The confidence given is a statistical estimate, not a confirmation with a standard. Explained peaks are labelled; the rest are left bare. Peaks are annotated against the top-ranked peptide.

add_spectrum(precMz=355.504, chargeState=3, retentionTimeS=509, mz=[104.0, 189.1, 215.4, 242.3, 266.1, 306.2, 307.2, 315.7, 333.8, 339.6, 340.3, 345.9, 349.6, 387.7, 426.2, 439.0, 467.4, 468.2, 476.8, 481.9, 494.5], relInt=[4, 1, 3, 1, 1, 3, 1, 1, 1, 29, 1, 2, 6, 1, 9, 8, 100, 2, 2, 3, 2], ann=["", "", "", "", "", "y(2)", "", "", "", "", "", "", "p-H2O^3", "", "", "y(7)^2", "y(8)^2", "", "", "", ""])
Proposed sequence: MGLRGDEMR
Certainty: 99%
Not ruled out: none found
Mods: none
Calculated monoisotopic mass: 1063.4903 Da
Explained intensity: 64%
Bonds covered: 3 of 8
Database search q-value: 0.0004
Measured neutral mass: 1063.490 Da

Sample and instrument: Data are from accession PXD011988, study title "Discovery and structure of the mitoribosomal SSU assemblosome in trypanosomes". This one is from Trypanosoma brucei brucei TREU927. Cleaved with trypsin. Acquired on LTQ Orbitrap Elite. Expect fragment mass errors of up to 0.5 m/z.